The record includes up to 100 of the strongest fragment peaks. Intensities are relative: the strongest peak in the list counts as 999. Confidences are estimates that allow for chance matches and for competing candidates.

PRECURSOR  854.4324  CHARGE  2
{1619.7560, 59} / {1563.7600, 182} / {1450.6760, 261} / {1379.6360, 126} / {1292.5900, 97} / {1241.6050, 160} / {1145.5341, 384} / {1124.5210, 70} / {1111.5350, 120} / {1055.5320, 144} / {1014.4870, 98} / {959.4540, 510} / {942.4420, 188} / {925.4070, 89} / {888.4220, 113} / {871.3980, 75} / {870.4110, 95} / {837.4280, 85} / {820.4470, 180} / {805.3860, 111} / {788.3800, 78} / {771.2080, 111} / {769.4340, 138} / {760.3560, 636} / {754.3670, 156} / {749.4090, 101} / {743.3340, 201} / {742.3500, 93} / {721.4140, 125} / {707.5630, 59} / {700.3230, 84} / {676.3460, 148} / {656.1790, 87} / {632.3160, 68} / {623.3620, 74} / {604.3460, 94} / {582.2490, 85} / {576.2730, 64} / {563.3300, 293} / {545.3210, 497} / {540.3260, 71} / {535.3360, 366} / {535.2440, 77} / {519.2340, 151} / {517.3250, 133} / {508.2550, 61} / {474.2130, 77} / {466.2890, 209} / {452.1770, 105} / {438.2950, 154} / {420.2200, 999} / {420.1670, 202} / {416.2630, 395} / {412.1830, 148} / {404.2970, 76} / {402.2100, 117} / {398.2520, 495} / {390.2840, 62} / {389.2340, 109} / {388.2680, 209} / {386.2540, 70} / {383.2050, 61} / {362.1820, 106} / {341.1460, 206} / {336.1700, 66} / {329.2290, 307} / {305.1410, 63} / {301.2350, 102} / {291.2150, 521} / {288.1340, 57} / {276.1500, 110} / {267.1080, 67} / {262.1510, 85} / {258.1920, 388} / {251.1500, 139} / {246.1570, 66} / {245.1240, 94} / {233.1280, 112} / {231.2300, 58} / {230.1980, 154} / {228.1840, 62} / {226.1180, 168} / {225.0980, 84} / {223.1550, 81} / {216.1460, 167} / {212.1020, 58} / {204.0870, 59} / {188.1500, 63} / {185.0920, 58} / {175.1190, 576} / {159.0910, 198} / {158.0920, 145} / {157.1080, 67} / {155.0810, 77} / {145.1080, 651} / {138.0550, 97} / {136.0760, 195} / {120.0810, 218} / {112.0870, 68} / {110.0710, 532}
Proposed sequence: [iTRAQ4plex]-LASFWAQPQDASSR
Confidence: 99%
Theoretical neutral mass: 1706.8498 Da | Error: +0.3 ppm | Intensity explained: 59% | Bonds covered: 11 of 13 | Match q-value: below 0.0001 | Protein match: Acylglycerol kinase, mitochondrial (Agk, Q9ESW4) | Protein positions: 282-295 | Residues whose order the peaks leave open: P8-Q9, A11-S12
Ions assigned: 112.0870 [imm. R-NH3], 120.0810 [imm. F], 145.1080 [cleaved tag], 157.1080 [y1-H2O], 158.0920 [y1-NH3], 159.0910 [imm. W], 175.1190 [y1], 226.1180 [internal-QP], 230.1980 [a1], 245.1240 [y2-NH3], 258.1920 [b1], 262.1510 [y2], 301.2350 [a2], 329.2290 [b2], 341.1460 [internal-PQD], 388.2680 [a3], 398.2520 [b3-H2O], 402.2100 [y4-H2O], 412.1830 [internal-PQDA], 416.2630 [b3], 420.2200 [y4], 535.2440 [y5], 535.3360 [a4], 545.3210 [b4-H2O], 563.3300 [b4], 721.4140 [a5], 742.3500 [y7-H2O], 743.3340 [y7-NH3], 749.4090 [b5], 760.3560 [y7], 820.4470 [b6], 870.4110 [y8-H2O], 871.3980 [y8-NH3], 888.4220 [y8], 959.4540 [y9], 1145.5341 [y10], 1292.5900 [y11], 1379.6360 [y12], 1450.6760 [y13]

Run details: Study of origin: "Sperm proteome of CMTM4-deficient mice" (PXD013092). Taxon: Mus musculus. Conditions of this sample: material: sperm; itraq mix: Cmtm4 knockout and wild type. Digestion of the proteins employed trypsin. Tandem mass spectra were obtained on Q Exactive.